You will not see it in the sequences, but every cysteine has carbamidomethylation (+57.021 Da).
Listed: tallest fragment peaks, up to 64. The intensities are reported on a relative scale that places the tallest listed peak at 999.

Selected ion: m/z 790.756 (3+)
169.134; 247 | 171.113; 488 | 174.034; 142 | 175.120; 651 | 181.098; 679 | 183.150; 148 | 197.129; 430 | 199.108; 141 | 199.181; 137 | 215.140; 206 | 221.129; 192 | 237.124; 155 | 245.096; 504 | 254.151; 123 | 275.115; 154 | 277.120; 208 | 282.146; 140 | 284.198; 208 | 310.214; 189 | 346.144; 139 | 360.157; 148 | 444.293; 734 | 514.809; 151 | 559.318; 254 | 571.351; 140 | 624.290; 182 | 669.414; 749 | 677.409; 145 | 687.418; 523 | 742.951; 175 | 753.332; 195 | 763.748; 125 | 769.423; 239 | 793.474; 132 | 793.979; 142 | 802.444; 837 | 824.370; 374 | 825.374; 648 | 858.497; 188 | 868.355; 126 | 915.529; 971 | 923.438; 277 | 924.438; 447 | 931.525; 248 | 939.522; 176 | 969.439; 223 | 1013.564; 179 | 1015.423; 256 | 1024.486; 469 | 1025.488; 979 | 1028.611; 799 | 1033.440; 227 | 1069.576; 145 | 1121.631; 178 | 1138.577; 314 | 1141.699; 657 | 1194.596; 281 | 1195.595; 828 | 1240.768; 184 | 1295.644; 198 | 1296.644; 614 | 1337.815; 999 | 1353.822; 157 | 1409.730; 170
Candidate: no reliable match
Measured neutral mass: 2369.246 Da

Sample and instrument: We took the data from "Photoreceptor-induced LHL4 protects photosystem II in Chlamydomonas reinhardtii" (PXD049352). Organism: Chlamydomonas reinhardtii. The proteins were cleaved with trypsin. The instrument was Orbitrap Exploris 480.